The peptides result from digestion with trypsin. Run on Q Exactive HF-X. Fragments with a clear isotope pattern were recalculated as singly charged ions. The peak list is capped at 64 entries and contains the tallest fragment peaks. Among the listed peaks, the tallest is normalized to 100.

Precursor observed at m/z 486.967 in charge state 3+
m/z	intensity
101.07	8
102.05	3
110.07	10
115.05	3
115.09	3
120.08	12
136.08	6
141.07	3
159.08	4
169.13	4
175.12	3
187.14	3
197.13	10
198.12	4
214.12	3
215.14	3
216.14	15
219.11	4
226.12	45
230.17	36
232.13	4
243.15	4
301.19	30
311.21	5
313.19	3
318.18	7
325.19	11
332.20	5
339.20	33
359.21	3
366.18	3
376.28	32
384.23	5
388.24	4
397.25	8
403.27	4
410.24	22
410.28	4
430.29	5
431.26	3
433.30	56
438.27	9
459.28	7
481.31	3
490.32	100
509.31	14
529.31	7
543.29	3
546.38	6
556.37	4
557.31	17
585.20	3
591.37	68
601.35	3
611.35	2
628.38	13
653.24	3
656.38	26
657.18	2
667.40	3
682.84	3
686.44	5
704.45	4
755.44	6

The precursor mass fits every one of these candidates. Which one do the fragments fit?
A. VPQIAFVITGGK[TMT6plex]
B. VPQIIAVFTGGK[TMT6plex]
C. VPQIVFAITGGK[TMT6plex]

A, that is, VPQIAFVITGGK[TMT6plex]. Ion types: b and y; matched: 11 for A, 7 for B and 9 for C.

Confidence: 0.99
Peak assignments: 101.07 immonium Q, 115.05 internal GG, 120.08 immonium F, 141.07 internal TG-H2O, 159.08 internal TG, 169.13 a2, 187.14 internal IT-CO, 197.13 b2, 198.12 internal PQ-CO, 215.14 internal IT, 219.11 internal AF, 226.12 internal PQ, 230.17 cleaved tag, 313.19 internal QIA, 318.18 internal AFV, 325.19 b3, 332.20 internal IAF, 339.20 internal PQI, 376.28 y1, 410.24 internal PQIA, 410.28 a4, 431.26 internal IAFV, 433.30 y2, 438.27 b4, 481.31 a5, 490.32 y3, 509.31 b5, 557.31 internal PQIAF, 591.37 y4, 628.38 a6, 656.38 b6, 686.44 y5-H2O, 704.45 y5, 755.44 b7